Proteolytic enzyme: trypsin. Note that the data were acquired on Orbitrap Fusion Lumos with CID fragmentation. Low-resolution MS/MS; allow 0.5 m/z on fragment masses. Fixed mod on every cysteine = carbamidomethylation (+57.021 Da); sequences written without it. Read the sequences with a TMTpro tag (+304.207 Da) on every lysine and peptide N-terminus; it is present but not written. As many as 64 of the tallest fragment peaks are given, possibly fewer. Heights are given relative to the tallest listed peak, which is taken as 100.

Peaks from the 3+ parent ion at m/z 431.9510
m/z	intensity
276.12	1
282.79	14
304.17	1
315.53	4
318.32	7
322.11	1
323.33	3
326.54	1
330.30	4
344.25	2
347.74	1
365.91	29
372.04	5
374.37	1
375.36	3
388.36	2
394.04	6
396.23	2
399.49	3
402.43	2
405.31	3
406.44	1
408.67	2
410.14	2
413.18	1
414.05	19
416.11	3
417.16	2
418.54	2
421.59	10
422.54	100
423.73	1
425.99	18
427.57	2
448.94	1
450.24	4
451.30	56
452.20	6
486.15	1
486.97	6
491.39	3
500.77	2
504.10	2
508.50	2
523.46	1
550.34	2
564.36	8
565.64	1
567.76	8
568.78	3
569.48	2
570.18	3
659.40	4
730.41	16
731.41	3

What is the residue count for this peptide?
7 amino acid residues.

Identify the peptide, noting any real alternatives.
1) SVPAALK [98%]

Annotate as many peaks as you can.
y_2²⁺ at 282.79, b_4²⁺ at 330.30, b_5²⁺ at 365.91, b_6²⁺ at 422.54, parent-H2O³⁺ at 425.99, y_1 at 451.30, y_1 13C at 452.20, b_2 at 491.39, y_2 at 564.36, b_4 at 659.40, b_5 at 730.41, b_5 13C at 731.41

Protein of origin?
Fibronectin type-III domain-containing protein 3A (FNDC3A, Q9Y2H6), residues 1045 to 1051.